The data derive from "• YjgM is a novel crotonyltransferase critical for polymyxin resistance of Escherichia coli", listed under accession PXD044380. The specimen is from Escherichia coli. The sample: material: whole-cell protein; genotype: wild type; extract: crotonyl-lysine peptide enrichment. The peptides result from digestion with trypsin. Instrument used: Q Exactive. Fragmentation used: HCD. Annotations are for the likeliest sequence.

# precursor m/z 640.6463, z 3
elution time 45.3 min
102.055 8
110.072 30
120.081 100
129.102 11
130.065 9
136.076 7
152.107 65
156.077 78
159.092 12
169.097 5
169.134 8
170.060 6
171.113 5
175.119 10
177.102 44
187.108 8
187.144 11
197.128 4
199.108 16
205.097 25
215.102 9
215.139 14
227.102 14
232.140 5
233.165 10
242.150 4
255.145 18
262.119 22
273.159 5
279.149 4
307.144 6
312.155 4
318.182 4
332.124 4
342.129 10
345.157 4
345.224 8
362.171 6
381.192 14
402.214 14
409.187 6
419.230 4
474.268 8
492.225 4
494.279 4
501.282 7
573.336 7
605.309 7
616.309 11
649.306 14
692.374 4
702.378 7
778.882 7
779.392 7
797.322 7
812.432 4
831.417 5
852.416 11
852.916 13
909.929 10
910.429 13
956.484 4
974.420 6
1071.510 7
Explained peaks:
- 120.08: imm. F
- 156.08: y1
- 177.10: a2
- 110.07: imm. H
- 205.10: b2
- 262.12: b3
- 255.15: y2
- 199.11: internal TP
- 381.19: a4
- 402.21: y3
- 227.10: internal PE
- 215.14: internal IT
- 649.31: y11 2+
- 187.14: internal IT-CO
- 616.31: y5
- 342.13: internal PED
- 215.10: internal DV
- 102.06: imm. E
- 187.11: internal DV-CO
- 501.28: y4
- 1071.51: y9
- 605.31: b6-H2O
- 362.17: internal DVF
- 409.19: b4
- 171.11: internal TP-CO
- 956.48: y8
- 197.13: internal IT-H2O
- 318.18: internal GFI
- 812.43: y6
- 419.23: internal GFIT
- 312.16: internal K[Crotonyl]D
Assignment: GFGFITPEDGSK[Crotonyl]DVFVH, 90%
Modified residues: crotonylation on K12 | Chemical formula: C90H126N20O27 | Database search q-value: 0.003 | Protein: Cold shock-like protein CspE (cspE, P0A974) | Protein's organism: Escherichia coli | Precursor neutral mass: 1918.917 Da | Residues whose order the peaks leave open: G1-F2, I5-T6, P7-E8, G10-S11